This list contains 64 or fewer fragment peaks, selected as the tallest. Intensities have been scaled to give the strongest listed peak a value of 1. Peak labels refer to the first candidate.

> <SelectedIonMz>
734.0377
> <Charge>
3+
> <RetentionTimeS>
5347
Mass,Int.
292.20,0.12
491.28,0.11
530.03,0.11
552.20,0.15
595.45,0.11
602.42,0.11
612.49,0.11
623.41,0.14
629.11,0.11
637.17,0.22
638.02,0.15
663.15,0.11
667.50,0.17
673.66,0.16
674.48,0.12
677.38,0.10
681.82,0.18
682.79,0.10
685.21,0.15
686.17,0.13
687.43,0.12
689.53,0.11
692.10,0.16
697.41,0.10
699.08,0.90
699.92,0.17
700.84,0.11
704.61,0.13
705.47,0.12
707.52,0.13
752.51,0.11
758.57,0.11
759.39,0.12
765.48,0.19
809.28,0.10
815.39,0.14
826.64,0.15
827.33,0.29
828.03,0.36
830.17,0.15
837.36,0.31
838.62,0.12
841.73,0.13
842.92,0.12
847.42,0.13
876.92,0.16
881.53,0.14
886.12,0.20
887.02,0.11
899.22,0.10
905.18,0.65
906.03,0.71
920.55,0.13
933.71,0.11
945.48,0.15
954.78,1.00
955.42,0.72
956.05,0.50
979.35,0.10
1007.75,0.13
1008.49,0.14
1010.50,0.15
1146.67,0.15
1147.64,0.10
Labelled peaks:
m/z 491.28: y3 +FYR[Label:13C(6)]
m/z 623.41: y4 +K[Label:2H(4)]
m/z 752.51: y5 +E
m/z 881.53: y6 +E
m/z 677.38: y10 2+
m/z 827.33: y12 2+ +HY
m/z 876.92: y13 2+ +V
m/z 905.18: y14 2+ +G
m/z 954.78: y15 2+ +V
m/z 292.20: b2 +YQ
m/z 847.42: b7
m/z 1010.50: y7 or b16 2+
Hits: {"YQVGVHYELTEEEK[Label:2H(4)]FYR[Label:13C(6)]": "99%"}
Chemical formula: C95[13C]6H140[2H]4N24O31 | Calculated mass: 2199.0882 Da | Precursor error: +1.4 ppm | Intensity explained: 24% | Protein match: Cytoplasmic dynein 1 heavy chain 1 (DYNC1H1, Q14204) | Residues: 1004-1020 | Organism: Homo sapiens | Neutral mass: 2199.091 Da | Residues whose order the peaks leave open: Y1-Q2, H6-Y7, E8-E11, F15-R17

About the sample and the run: This one is from Homo sapiens. Experimental condition: strain: RPE-1; material: cell lysate; extract: GFP nanotrap immunoprecipitation; silac channels: GFP (light), GFP-SNX3 (medium), GFP-SNX12 (heavy). Proteins were digested with trypsin. Acquisition: CID on LTQ Orbitrap Velos. Expect fragment mass errors of up to 0.5 m/z.